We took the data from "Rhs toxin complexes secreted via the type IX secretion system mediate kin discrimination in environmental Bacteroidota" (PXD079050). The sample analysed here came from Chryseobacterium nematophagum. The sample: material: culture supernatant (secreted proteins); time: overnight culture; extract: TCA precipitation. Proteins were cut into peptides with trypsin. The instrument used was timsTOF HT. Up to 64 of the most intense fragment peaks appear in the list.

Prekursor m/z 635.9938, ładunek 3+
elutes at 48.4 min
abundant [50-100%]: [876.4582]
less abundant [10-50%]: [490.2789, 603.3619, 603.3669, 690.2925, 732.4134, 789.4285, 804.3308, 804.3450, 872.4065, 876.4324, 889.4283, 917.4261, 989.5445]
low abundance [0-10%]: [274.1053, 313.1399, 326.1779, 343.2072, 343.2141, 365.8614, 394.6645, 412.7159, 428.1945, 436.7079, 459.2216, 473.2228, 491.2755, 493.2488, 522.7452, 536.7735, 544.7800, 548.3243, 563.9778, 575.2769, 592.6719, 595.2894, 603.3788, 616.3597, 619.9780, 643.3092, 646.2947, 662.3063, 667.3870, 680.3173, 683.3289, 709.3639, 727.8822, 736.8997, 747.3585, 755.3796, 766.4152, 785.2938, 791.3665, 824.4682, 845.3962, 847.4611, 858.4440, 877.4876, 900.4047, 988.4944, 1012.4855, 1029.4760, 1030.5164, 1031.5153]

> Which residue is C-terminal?
Arginine (R).

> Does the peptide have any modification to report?
None.

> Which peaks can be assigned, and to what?
876.4582 -> y8, 804.3450 -> b7, 917.4261 -> b8, 789.4285 -> y7, 490.2789 -> y4, 603.3619 -> y5, 889.4283 -> a8, 989.5445 -> y9, 690.2925 -> b6, 732.4134 -> y6, 900.4047 -> b8-17, 343.2072 -> y3, 1031.5153 -> b9 iso1, 326.1779 -> y3-17, 459.2216 -> b8^2, 274.1053 -> SGE internal, 858.4440 -> y8-18, 1030.5164 -> b9, 643.3092 -> b12-18^2, 662.3063 -> a6

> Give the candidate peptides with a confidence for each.
1. AYGHNFNLLSGEIFPAR	confident